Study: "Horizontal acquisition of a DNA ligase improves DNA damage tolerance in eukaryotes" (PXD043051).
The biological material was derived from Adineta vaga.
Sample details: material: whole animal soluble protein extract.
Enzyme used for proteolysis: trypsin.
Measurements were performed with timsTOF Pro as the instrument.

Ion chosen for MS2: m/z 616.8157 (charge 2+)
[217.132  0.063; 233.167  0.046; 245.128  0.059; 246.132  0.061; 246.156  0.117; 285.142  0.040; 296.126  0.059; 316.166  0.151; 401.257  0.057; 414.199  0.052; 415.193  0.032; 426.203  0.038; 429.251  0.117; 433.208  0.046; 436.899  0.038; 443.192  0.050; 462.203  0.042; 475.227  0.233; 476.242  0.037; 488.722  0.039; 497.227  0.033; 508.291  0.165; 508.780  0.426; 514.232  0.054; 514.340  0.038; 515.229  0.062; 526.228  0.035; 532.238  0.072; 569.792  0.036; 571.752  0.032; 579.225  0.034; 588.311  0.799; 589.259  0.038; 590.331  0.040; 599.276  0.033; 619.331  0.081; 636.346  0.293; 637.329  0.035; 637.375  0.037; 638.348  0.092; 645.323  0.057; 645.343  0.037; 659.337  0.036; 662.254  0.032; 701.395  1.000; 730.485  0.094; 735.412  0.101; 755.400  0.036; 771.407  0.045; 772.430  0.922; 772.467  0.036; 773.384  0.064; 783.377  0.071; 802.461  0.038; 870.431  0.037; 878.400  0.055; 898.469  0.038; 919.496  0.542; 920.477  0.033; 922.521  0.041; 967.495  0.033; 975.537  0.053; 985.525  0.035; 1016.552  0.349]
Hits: {"DTPFAILNDAR": "50%", "DTPFALLNDAR": "50%"}
Mass alone cannot separate the I and L versions.
Measured neutral mass: 1231.617 Da
Ion assignments (best match):
701.395: y6
772.430: y7
588.311: y5
919.496: y8
508.780: y9^2+
1016.552: y9
475.227: y4
316.166: int. PFA
246.156: y2
429.251: int. PFAI
532.238: b5
217.132: int. PF-CO
296.126: b3-H2O
245.128: int. PF
645.323: b6
514.232: b5-H2O
414.199: int. LNDA
443.192: b4-H2O
755.400: y7-NH3